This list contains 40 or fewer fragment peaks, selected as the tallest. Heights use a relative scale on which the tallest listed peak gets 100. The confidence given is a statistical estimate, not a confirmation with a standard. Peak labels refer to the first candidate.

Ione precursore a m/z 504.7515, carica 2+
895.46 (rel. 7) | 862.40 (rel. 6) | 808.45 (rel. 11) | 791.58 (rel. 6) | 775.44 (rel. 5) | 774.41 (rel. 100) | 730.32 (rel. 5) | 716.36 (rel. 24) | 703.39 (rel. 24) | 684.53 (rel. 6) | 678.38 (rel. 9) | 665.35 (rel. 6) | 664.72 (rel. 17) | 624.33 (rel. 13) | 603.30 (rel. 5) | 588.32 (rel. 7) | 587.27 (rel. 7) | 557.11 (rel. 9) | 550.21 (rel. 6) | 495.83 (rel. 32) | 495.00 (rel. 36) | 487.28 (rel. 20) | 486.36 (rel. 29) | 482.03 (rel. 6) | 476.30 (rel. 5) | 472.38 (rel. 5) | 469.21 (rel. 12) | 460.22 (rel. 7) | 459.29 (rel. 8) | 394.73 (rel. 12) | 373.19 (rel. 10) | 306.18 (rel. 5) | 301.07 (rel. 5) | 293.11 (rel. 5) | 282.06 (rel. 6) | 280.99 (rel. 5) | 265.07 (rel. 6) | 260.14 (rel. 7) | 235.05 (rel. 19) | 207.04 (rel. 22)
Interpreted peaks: 260.14 y_2+; 459.29 y_5+; 588.32 y_6+; 703.39 y_7+; 774.41 y_8+; 469.21 y_9++; 235.05 b_2+; 306.18 b_3+; 550.21 b_5+; 678.38 b_7+; 862.40 b_9+; 603.30 b_6-H2O+; 207.04 a_2+; 775.44 y_8+ 13C
Candidate: AYADEAGALK
Confidence in the match: 0.99
Mods: none
Error: -3.9 ppm
Explained intensity: 44%
Cleavages seen: 8 of 9
Protein's organism: Butyrivibrio fibrisolvens
Measured neutral mass: 1007.488 Da

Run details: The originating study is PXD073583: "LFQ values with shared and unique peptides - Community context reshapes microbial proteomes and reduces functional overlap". Sample conditions: medium: YCFA medium. Proteins were proteolysed with trypsin. Fragmentation | CID. Fragment m/z values are accurate only to about 0.5.